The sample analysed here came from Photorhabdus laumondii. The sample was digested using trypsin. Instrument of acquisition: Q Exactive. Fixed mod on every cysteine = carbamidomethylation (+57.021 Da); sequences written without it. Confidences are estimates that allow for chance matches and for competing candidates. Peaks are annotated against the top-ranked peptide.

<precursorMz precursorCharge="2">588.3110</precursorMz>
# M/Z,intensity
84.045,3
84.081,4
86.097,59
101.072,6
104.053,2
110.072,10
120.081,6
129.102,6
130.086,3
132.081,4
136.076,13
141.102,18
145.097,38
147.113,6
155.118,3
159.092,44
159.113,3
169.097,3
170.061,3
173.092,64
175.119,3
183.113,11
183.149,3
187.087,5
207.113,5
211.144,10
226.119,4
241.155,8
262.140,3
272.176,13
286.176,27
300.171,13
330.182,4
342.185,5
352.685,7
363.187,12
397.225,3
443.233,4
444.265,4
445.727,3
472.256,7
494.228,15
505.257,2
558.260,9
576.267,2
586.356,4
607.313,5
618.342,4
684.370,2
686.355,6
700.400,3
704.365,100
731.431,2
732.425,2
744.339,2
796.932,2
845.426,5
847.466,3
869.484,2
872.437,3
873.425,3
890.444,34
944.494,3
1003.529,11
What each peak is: 84.081 [immonium K-NH3], 86.097 [immonium L/I], 104.053 [immonium M], 129.102 [y1-H2O+], 130.086 [y1-NH3+], 145.097 [a2+], 147.113 [y1+], 159.092 [immonium W], 173.092 [b2+], 183.149 [internal PL-CO], 211.144 [internal PL], 262.140 [y2+], 272.176 [internal LW-CO], 286.176 [b3+], 300.171 [internal LW], 342.185 [internal PLM], 352.685 [y6++], 363.187 [y3+], 397.225 [internal LWP], 443.233 [internal PLMT], 444.265 [a4+], 445.727 [y7++], 472.256 [b4+], 494.228 [y4+], 558.260 [internal PLMTD], 607.313 [y5+], 686.355 [y6-H2O+], 704.365 [y6+], 872.437 [y7-H2O+], 873.425 [y7-NH3+], 890.444 [y7+], 1003.529 [y8+]
Candidate: TALWPLMTDK
Match probability: 0.99
Mods: none | Elemental formula: C54H86N12O15S | Monoisotopic mass: 1174.6056 Da | Error: +1.5 ppm | Explained intensity: 78% | Protein match: Regulatory protein RecX (GPY51_20635, A0A6L9JU29) | Position in protein: 437-446 | Organism: Photorhabdus laumondii | Precursor neutral mass: 1174.607 Da | Order not fixed by the main ion series: T1-A2